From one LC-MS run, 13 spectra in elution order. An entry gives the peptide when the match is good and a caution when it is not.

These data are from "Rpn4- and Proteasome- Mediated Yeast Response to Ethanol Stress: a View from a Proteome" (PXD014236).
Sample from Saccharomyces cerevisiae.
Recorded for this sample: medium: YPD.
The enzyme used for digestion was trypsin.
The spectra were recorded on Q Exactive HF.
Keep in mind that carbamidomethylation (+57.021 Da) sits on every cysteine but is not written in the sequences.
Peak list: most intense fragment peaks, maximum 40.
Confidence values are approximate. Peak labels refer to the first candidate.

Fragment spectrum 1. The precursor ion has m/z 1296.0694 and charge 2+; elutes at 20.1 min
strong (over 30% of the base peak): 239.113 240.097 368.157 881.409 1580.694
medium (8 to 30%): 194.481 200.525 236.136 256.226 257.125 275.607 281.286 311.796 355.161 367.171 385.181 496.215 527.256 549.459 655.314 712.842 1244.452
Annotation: 527.256 (y4), 655.314 (y5), 881.409 (y7), 257.125 (b2), 385.181 (b3), 239.113 (b2-H2O), 240.097 (b2-NH3), 367.171 (b3-H2O), 368.157 (b3-NH3), 496.215 (b4-NH3), 355.161 (QPE internal)
Assignment: QQQQQQDQPEQSEQPEQHQDK [probable, 90%]
Calculated mass: 2590.1280 Da; Error: -1.5 ppm; Bonds covered: 5 of 20; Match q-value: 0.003; Precursor neutral mass: 2590.124 Da

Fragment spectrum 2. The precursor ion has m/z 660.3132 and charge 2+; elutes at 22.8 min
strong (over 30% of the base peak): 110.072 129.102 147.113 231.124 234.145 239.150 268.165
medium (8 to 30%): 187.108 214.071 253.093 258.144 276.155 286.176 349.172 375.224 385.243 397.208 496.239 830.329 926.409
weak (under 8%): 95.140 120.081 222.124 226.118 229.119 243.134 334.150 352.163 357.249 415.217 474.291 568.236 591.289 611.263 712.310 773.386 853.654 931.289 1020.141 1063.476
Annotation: 147.113 (y1), 234.145 (y2), 349.172 (y3), 496.239 (y4), 611.263 (y5), 712.310 (y6), 926.409 (y8), 1063.476 (y9), 129.102 (y1-H2O), 239.150 (b2-H2O), 591.289 (b5-NH3), 352.163 (HDV internal), 110.072 (imm H), 120.081 (imm F)
Assignment: QKHDVTDFDSK [confident, 99%]
Calculated mass: 1318.6153 Da; Error: -2.6 ppm; Bonds covered: 8 of 10; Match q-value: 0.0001; Precursor neutral mass: 1318.612 Da

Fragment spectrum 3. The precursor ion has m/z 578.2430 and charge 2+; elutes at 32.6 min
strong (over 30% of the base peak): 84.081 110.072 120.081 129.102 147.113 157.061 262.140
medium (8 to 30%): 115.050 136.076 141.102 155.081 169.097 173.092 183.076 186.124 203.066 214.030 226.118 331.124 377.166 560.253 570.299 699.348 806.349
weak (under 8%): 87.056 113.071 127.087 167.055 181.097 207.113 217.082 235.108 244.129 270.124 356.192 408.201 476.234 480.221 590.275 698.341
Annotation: 147.113 (y1), 262.140 (y2), 377.166 (y3), 476.234 (y4), 590.275 (y5), 806.349 (y7), 203.066 (b2), 129.102 (y1-H2O), 244.129 (y2-H2O), 331.124 (SEN internal), 84.081 (imm K-NH3), 87.056 (imm N), 120.081 (imm F)
Assignment: SDFSENVDDK [confident, 99%]
Calculated mass: 1154.4728 Da; Error: -1.1 ppm; Bonds covered: 7 of 9; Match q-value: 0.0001; Precursor neutral mass: 1154.471 Da

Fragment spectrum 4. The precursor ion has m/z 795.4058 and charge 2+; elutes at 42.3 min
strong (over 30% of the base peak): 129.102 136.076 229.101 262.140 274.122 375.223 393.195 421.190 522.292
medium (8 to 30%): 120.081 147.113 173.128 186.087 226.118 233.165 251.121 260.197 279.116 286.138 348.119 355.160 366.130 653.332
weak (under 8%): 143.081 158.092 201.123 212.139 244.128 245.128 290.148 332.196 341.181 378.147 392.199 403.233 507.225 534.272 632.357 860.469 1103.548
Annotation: 147.113 (y1), 260.197 (y2), 375.223 (y3), 632.357 (y6), 860.469 (y8), 1103.548 (y10), 129.102 (y1-H2O), 212.139 (b2-H2O), 341.181 (b3-H2O)
Assignment: TKEQNEDLGLSDIK [probable, 90%]
Calculated mass: 1588.7944 Da; Error: +1.6 ppm; Bonds covered: 6 of 13; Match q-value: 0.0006; Precursor neutral mass: 1588.797 Da

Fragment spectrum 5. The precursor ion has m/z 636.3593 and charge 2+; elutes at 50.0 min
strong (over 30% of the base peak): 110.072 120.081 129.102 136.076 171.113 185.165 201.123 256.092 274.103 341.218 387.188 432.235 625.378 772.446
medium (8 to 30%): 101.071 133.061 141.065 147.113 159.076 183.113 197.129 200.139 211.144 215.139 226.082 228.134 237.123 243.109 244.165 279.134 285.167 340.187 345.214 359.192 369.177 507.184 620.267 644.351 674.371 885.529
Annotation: 147.113 (y1), 244.165 (y2), 341.218 (y3), 625.378 (y6), 772.446 (y7), 885.529 (y8), 171.113 (b2), 387.188 (b4), 129.102 (y1-H2O), 369.177 (b4-H2O), 359.192 (a4), 256.092 (GTD-H2O internal), 274.103 (GTD internal), 285.167 (GAR internal), 432.235 (FGAR internal), 120.081 (imm F)
Assignment: IGTDIFGARPPK [confident, 99%]
Calculated mass: 1270.7034 Da; Error: +0.5 ppm; Bonds covered: 7 of 11; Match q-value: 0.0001; Precursor neutral mass: 1270.704 Da

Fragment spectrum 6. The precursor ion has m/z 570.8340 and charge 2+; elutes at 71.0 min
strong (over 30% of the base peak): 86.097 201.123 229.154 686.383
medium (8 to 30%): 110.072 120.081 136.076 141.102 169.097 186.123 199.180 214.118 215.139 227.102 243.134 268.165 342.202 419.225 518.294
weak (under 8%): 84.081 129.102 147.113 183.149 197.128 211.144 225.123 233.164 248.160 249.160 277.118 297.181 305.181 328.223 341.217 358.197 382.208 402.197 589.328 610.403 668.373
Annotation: 147.113 (y1), 248.160 (y2), 305.181 (y3), 419.225 (y4), 518.294 (y5), 589.328 (y6), 686.383 (y7), 342.202 (b3), 129.102 (y1-H2O), 402.197 (y4-NH3), 668.373 (y7-H2O), 201.123 (a2), 141.102 (PA-CO internal), 169.097 (PA internal), 183.149 (IP-CO internal), 186.123 (VN-CO internal), 211.144 (IP internal), 214.118 (VN internal), 268.165 (PAV internal), 382.208 (PAVN internal), 84.081 (imm K-NH3), 86.097 (imm L/I)
Assignment: DLLIPAVNGTK [confident, 99%]
Calculated mass: 1139.6550 Da; Error: -1.4 ppm; Bonds covered: 8 of 10; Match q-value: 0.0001; Precursor neutral mass: 1139.653 Da

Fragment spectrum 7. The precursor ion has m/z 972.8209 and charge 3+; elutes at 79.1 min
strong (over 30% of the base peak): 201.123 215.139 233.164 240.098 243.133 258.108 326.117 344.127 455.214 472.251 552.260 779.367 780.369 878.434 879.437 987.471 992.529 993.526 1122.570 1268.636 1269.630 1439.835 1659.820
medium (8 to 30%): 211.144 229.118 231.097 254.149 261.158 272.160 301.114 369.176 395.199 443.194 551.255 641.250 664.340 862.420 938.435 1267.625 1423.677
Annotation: 1659.820 (y15), 1122.570 (y20++), 243.133 (b2), 779.367 (y7-H2O), 215.139 (a2)
Assignment: ELTSLEQEQAKPPQANELLTETFGDK [possible, 60%]
Precursor neutral mass: 2915.441 Da

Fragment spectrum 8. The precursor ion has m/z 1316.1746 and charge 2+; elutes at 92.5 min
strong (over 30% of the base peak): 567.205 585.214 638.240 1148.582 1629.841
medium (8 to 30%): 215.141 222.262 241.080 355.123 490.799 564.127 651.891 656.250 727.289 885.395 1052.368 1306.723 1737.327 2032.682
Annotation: 1148.582 (y10), 355.123 (b3), 585.214 (b5), 656.250 (b6), 727.289 (b7), 567.205 (b5-H2O), 638.240 (b6-H2O)
Assignment: (-17.03)-QQDETAATTITVIKPTLETMETVK [possible, 60%]
Precursor neutral mass: 2630.335 Da

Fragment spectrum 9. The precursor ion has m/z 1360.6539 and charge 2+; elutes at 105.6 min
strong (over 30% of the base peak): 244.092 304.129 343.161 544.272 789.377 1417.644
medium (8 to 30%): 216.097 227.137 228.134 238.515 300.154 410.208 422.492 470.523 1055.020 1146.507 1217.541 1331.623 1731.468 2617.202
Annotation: 544.272 (y5), 789.377 (y8), 1146.507 (y11), 1217.541 (y12), 1417.644 (y14), 244.092 (b2), 343.161 (b3), 227.137 (y2-NH3), 216.097 (a2), 228.134 (IN internal), 300.154 (IDA internal)
Assignment: NEVSSFIDAINLSIANQDSSANDAPK [probable, 90%]
Calculated mass: 2719.2937 Da; Error: -0.2 ppm; Bonds covered: 7 of 25; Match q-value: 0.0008; Precursor neutral mass: 2719.293 Da

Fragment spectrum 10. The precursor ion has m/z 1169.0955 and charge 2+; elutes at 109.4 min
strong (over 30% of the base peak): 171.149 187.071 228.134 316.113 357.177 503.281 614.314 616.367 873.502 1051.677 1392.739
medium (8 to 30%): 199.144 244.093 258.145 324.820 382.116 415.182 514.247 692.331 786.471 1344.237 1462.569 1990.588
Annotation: 503.281 (y4), 616.367 (y5), 786.471 (y7), 873.502 (y8), 1392.739 (y13), 199.144 (b2), 514.247 (b5), 171.149 (a2), 187.071 (GE internal), 228.134 (LN internal), 244.093 (NE internal), 258.145 (SGL internal), 316.113 (GEE internal), 357.177 (LNE internal), 415.182 (VGEE internal)
Assignment: VVGEESSSGLSDAFVSGILNEIK [probable, 90%]
Calculated mass: 2336.1747 Da; Error: +0.7 ppm; Bonds covered: 7 of 22; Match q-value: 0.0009; Precursor neutral mass: 2336.176 Da

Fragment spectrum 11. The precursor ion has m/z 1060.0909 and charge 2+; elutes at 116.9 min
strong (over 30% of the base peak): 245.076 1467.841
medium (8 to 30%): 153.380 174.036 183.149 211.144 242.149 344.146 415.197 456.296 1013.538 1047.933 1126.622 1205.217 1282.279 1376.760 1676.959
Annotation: 456.296 (y4), 1013.538 (y9), 1126.622 (y10), 1676.959 (y15), 245.076 (b2), 344.146 (b3), 183.149 (PI-CO internal), 211.144 (PI internal), 242.149 (IQ internal)
Assignment: DEVVPIVIQIVNDTQPAIR [probable, 90%]
Calculated mass: 2118.1685 Da; Error: -0.6 ppm; Bonds covered: 6 of 18; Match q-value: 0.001; Precursor neutral mass: 2118.167 Da

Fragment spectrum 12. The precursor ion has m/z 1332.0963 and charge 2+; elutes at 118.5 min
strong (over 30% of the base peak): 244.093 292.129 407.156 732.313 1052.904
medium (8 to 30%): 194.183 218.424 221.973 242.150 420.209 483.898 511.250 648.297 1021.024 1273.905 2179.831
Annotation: 420.209 (y4), 244.093 (b2), 407.156 (b3), 648.297 (b5)
Assignment: NEYQLLDIDDGFLSLM(+15.99)NMDGDTK [unlikely, 35%]; NEYQLLDIDDGFLSLMNM(+15.99)DGDTK [unlikely, 25%]
The doubt is over which residue is modified.
Precursor neutral mass: 2662.178 Da

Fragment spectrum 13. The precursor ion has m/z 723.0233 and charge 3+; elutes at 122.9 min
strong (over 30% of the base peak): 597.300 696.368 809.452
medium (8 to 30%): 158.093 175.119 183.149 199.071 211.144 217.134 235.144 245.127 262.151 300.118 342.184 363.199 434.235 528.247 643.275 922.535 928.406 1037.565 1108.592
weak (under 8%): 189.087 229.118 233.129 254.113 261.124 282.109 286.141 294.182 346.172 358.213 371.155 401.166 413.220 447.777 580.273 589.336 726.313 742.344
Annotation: 175.119 (y1), 262.151 (y2), 363.199 (y3), 434.235 (y4), 597.300 (y5), 696.368 (y6), 809.452 (y7), 922.535 (y8), 1037.565 (y9), 1108.592 (y10), 158.093 (y1-NH3), 245.127 (y2-NH3), 346.172 (y3-NH3), 580.273 (y5-NH3), 199.071 (b2-H2O), 300.118 (b3-H2O), 189.087 (a2), 183.149 (PL-CO internal), 211.144 (PL internal), 229.118 (DL internal), 286.141 (DVA internal), 342.184 (PLM internal), 401.166 (ADDV internal), 413.220 (PLMA internal), 528.247 (PLMAD internal), 643.275 (PLMADD internal)
Assignment: DTTPLMADDVADLIVYATSR [confident, 99%]
Calculated mass: 2166.0515 Da; Error: -1.6 ppm; Bonds covered: 10 of 19; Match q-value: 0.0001; Precursor neutral mass: 2166.048 Da